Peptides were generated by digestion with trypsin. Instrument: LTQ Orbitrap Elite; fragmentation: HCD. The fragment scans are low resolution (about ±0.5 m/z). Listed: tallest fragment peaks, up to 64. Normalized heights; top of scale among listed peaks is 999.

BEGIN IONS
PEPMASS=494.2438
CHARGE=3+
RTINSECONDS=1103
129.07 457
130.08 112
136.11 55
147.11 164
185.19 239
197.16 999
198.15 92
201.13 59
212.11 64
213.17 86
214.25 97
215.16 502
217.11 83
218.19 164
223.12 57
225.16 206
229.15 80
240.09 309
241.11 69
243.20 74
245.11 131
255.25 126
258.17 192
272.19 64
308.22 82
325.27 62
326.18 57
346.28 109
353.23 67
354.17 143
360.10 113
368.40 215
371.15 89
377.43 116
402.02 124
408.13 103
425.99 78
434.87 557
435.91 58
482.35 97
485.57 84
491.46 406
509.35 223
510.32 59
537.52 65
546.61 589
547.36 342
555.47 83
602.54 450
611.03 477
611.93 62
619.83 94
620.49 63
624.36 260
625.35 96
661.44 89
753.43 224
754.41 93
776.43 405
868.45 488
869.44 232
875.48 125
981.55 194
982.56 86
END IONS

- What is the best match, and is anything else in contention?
    EIEQIDEDYKAK 99%

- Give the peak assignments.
  - 129.07: y1-18
- 136.11: Imm-Y
- 147.11: y1
- 201.13: y2-17
- 215.16: a2
- 218.19: y2
- 225.16: b2-18
- 243.20: b2
- 255.25: y4^2
- 346.28: y3
- 354.17: b3-18
- 368.40: y6-18^2
- 377.43: y6^2
- 434.87: y7^2
- 482.35: b4-18 or y8-18^2
- 491.46: y8^2
- 509.35: y4
- 510.32: y4 M+1
- 555.47: y9^2
- 611.03: y10-18^2
- 619.83: y10^2
- 624.36: y5
- 625.35: y5 M+1
- 753.43: y6
- 754.41: y6 M+1
- 868.45: y7
- 869.44: y7 M+1
- 981.55: y8
- 982.56: y8 M+1

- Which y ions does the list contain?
  y1, y2, y3, y4, y5, y6, y7, y8, y9 and y10.

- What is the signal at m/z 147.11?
  That peak, m/z 147.11, is y1: the last residue (K), charge 1+.